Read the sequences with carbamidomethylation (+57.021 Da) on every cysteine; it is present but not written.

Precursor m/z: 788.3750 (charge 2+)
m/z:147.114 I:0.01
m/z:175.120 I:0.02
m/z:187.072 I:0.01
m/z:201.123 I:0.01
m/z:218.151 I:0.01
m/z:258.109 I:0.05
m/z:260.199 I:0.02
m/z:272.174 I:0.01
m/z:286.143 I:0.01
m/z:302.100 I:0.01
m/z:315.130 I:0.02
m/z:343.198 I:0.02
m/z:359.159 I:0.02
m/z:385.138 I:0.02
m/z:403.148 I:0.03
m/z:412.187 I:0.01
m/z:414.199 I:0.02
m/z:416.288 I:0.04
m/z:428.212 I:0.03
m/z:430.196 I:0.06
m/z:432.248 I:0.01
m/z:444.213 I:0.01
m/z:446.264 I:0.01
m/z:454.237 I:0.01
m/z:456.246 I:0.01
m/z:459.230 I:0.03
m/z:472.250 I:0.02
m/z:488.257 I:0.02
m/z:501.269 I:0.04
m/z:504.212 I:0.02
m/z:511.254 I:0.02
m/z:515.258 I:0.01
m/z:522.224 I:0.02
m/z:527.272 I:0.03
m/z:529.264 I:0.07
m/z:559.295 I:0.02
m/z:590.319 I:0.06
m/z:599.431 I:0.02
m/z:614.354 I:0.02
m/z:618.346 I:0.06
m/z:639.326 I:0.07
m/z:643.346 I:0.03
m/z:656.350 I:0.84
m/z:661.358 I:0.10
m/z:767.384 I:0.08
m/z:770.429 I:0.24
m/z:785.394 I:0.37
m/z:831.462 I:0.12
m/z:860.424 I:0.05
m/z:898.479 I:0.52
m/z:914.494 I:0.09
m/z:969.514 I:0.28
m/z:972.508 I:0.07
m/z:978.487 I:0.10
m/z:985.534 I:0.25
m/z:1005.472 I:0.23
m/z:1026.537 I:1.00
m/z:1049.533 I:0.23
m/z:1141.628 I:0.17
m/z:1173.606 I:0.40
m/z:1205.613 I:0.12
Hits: {"GEDTFGALEPAGGAGAR": "confident, 99%"}
Calculated mass: 1574.7325 Da
Mass error: +1.9 ppm
Explained intensity: 59%
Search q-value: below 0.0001
What each peak is: y(1) = 175.120; y(6) = 488.257; y(7) = 559.295; y(8) = 656.350; y(9) = 785.394; y(10) = 898.479; y(11) = 969.514; y(12) = 1026.537; y(13) = 1173.606; b(2) = 187.072; b(3) = 302.100; b(4) = 403.148; y(8)-NH3 = 639.326; y(9)-H2O = 767.384; b(4)-H2O = 385.138

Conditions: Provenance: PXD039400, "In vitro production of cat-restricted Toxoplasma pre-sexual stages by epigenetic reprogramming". The study's record names Homo sapiens and Toxoplasma gondii RH. Recorded for this sample: strain: RH AP2XII-1 mAID / AP2XI-2 mAID; material: infected human foreskin fibroblast cells; genotype: AP2XII-1 and AP2XI-2 conditional double knockdown (auxin-inducible degron); treatment: indole-3-acetic acid (AP2 depletion); time: 48 h; medium: DMEM with 10% fetal bovine serum. Protease for the digest: trypsin. Recorded on Q Exactive HF.